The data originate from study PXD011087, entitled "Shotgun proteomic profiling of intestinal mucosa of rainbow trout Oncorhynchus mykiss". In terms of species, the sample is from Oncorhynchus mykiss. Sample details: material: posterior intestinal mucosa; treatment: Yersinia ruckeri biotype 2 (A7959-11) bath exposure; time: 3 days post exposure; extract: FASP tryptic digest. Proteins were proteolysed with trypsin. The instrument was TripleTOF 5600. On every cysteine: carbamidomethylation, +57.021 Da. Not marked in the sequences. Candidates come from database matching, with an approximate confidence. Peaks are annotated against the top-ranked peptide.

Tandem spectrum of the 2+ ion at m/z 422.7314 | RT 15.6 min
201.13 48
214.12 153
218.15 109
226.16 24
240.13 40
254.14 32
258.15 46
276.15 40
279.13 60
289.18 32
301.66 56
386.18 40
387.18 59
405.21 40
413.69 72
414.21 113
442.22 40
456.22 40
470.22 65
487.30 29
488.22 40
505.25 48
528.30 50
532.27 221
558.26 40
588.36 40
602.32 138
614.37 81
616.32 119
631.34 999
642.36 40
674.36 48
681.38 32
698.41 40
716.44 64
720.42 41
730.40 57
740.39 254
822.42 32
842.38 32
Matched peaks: 631.34 is y6 | 532.27 is y5 | 214.12 is b2 | 414.21 is precursor-NH3^2 | 218.15 is y2 | 730.40 is y7 | 201.13 is y2-NH3
Best match: NVVNEAAK
Match probability: 90%
Modifications: none | Chemical formula: C35H61N11O13 | Monoisotopic mass: 843.4450 Da | Error: +3.8 ppm | Backbone bonds with an ion: 4 of 7 | Stretches of unproven order: N4-A6, A7-K8